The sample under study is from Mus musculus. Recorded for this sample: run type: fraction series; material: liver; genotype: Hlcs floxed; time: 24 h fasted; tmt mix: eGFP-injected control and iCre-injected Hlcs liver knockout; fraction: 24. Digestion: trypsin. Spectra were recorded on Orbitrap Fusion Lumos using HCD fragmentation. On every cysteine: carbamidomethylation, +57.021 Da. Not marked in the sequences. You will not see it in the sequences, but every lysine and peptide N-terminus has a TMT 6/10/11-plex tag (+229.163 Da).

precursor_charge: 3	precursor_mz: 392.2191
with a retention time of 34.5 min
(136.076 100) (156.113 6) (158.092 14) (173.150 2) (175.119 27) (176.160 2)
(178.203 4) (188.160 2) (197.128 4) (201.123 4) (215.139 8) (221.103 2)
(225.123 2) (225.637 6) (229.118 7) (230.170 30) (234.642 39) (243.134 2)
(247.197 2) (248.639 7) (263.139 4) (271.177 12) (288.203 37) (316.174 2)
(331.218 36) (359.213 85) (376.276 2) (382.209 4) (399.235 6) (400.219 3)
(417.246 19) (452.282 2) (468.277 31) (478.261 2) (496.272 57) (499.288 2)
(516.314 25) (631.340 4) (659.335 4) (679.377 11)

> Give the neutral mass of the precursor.
M = (m/z − 1.00728) × 3 = 1173.635 Da.

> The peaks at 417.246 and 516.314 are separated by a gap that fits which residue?
Measured gap 99.068 versus residue mass 99.068: a match to valine (V).

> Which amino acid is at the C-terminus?
It is arginine (R).

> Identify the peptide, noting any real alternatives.
EHYVELR
Conf.: 0.99

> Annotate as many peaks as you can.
{"imm(Y)": 136.076, "b1": 359.213, "b2": 496.272, "y2": 288.203, "a1": 331.218, "a2": 468.277, "whole tag": 230.170, "y1": 175.119, "y4": 516.314, "y3": 417.246, "y1-NH3": 158.092, "y2-NH3": 271.177, "y5": 679.377, "internal-EL-CO": 215.139, "internal-VE": 229.118, "b2++": 248.639, "y3-H2O": 399.235, "internal-VE-CO": 201.123, "internal-YV": 263.139, "b3": 659.335, "a3": 631.340, "y3-NH3": 400.219, "internal-EL": 243.134, "y4-NH3": 499.288, "b2-H2O": 478.261, "internal-EL-H2O": 225.123}

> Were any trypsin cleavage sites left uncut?
Missed sites: 0.

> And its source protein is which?
Nucleoside diphosphate kinase 3 (Nme3, Q9WV85), residues 67 to 73 (not unique: other genes encoding it, 1).

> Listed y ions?
y1, y2, y3, y4 and y5.

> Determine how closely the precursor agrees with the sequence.
The calculated m/z equals 392.2188; accordingly, the error equals +0.8 ppm.